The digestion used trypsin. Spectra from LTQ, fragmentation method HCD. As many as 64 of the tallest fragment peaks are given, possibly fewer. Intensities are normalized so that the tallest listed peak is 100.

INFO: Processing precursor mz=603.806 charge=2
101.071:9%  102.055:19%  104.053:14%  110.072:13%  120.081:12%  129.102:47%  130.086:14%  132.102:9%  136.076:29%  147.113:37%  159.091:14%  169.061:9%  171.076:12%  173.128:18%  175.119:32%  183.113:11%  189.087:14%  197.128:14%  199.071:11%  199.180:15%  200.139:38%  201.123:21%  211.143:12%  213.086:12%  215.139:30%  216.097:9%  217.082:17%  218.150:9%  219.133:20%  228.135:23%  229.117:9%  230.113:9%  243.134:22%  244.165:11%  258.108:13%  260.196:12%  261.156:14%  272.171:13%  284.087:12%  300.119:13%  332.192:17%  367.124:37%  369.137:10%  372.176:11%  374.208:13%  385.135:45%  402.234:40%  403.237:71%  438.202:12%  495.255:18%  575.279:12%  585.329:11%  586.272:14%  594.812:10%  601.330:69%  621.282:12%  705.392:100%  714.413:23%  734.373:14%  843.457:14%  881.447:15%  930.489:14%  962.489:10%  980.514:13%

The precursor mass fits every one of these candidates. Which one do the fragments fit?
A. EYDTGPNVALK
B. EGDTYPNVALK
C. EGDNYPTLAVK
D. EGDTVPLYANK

Answer: D, EGDTVPLYANK.

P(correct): 0.99
Peak assignments:
  705.39 y(6)+
  129.10 y(1)-H2O+
  385.14 b(4)-H2O+
  147.11 y(1)+
  136.08 Imm-Y
  102.06 a(1)+
  495.26 y(4)+
  332.19 y(3)+
  130.09 y(1)-NH3+
  261.16 y(2)+
  374.21 int PLY
  284.09 b(3)-H2O+
  169.06 b(2)-H2O+